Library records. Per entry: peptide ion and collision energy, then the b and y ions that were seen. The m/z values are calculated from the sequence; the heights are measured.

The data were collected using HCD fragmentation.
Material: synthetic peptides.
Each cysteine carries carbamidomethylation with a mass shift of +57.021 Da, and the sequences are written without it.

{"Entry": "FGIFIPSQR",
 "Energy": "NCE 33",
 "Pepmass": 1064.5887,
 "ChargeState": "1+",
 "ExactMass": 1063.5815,
 "peak_list": [[175.12, 88, "y1"], [303.18, 24, "y2"], [318.18, 100, "b3"], [465.25, 81, "b4"], [487.26, 86, "y4"], [578.33, 18, "b5"], [747.41, 19, "y6"]]}

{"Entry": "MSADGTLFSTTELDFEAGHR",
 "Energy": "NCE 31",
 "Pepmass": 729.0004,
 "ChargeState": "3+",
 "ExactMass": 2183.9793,
 "peak_list": [[175.12, 26, "y1"], [219.08, 51, "b2"], [290.12, 8, "b3"], [312.18, 9, "y2"], [358.68, 5, "y6++"], [369.20, 28, "y3"], [405.14, 14, "b4"], [416.19, 3, "y7++"], [440.24, 52, "y4"], [472.73, 7, "y8++"], [563.21, 4, "b6"], [569.28, 38, "y5"], [587.78, 11, "y10++"], [638.30, 10, "y11++"], [676.30, 7, "b7"], [681.82, 21, "y12++"], [716.35, 79, "y6"], [755.35, 28, "y13++"], [811.89, 13, "y14++"], [823.37, 3, "b8"], [831.37, 100, "y7"], [862.42, 6, "y15++"], [890.93, 9, "y16++"], [944.46, 77, "y8"], [948.44, 6, "y17++"], [983.96, 9, "y18++"], [1027.48, 6, "y19++"], [1073.50, 57, "y9"], [1174.55, 55, "y10"], [1275.60, 39, "y11"], [1362.63, 69, "y12"], [1509.70, 40, "y13"], [1622.78, 7, "y14"]]}

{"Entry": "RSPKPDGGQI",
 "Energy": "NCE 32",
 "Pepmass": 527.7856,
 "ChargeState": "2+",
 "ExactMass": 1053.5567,
 "peak_list": [[244.14, 18, "b2"], [260.16, 10, "y2"], [341.19, 29, "b6++"], [341.19, 29, "b3"], [369.70, 6, "b7++"], [374.20, 12, "y4"], [398.21, 19, "b8++"], [462.24, 78, "b9++"], [469.29, 100, "b4"], [586.28, 73, "y6"], [681.37, 59, "b6"], [738.39, 17, "b7"], [795.41, 32, "b8"], [898.46, 8, "y9"], [923.47, 13, "b9"]]}

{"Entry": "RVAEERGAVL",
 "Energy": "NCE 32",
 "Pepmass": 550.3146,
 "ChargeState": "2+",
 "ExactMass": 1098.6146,
 "peak_list": [[132.10, 24, "y1"], [231.17, 29, "y2"], [256.18, 10, "b2"], [327.21, 9, "b3"], [371.20, 72, "b6++"], [399.71, 10, "b7++"], [435.23, 33, "b8++"], [456.26, 92, "b4"], [484.77, 86, "b9++"], [515.33, 41, "y5"], [585.30, 43, "b5"], [644.37, 100, "y6"], [773.42, 12, "y7"], [844.45, 76, "y8"], [943.52, 84, "y9"]]}

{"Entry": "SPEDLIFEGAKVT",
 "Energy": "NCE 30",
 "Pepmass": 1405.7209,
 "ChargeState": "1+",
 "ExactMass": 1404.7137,
 "peak_list": [[185.09, 4, "b2"], [219.13, 1, "y2"], [314.13, 8, "b3"], [347.23, 11, "y3"], [418.27, 4, "y4"], [429.16, 47, "b4"], [475.29, 12, "y5"], [542.25, 100, "b5"], [604.33, 19, "y6"], [655.33, 67, "b6"], [751.40, 43, "y7"], [802.40, 21, "b7"], [864.48, 12, "y8"], [931.44, 30, "b8"], [977.57, 12, "y9"], [988.46, 19, "b9"], [1059.50, 28, "b10"], [1092.59, 5, "y10"], [1187.59, 20, "b11"], [1221.64, 2, "y11"], [1286.66, 75, "b12"], [1318.69, 3, "y12"]]}

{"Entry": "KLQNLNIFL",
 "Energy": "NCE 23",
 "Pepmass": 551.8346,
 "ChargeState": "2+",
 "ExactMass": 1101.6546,
 "peak_list": [[132.10, 12, "y1"], [242.19, 1, "b2"], [279.17, 47, "y2"], [299.19, 1, "b5++"], [356.21, 10, "b6++"], [370.24, 3, "b3"], [392.25, 2, "y3"], [412.75, 15, "b7++"], [484.29, 1, "b4"], [486.29, 5, "b8++"], [506.30, 1, "y4"], [597.37, 5, "b5"], [619.38, 1, "y5"], [711.41, 30, "b6"], [733.42, 1, "y6"], [824.50, 100, "b7"], [861.48, 1, "y7"], [971.57, 20, "b8"]]}

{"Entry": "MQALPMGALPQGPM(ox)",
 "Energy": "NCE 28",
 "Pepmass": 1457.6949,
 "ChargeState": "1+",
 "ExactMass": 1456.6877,
 "peak_list": [[166.05, 1, "y1"], [260.11, 1, "b2"], [263.11, 6, "y2"], [320.13, 14, "y3"], [331.14, 3, "b3"], [444.23, 3, "b4"], [448.19, 2, "y4"], [541.28, 3, "b5"], [545.24, 100, "y5"], [658.32, 12, "y6"], [672.32, 1, "b6"], [729.34, 4, "b7"], [729.36, 4, "y7"], [786.38, 1, "y8"], [800.38, 10, "b8"], [913.46, 13, "b9"], [1010.52, 1, "b10"], [1014.47, 17, "y10"], [1127.56, 2, "y11"], [1138.57, 2, "b11"], [1195.60, 3, "b12"]]}

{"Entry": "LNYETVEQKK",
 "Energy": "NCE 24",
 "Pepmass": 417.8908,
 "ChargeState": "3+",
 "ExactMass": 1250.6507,
 "peak_list": [[147.11, 10, "y1"], [228.13, 18, "b2"], [266.66, 1, "y4++"], [316.19, 3, "y5++"], [366.72, 10, "y6++"], [391.20, 4, "b3"], [403.27, 3, "y3"], [431.24, 8, "y7++"], [512.77, 86, "y8++"], [520.24, 3, "b4"], [532.31, 11, "y4"], [569.79, 100, "y9++"], [631.38, 4, "y5"], [732.43, 9, "y6"], [861.47, 6, "y7"]]}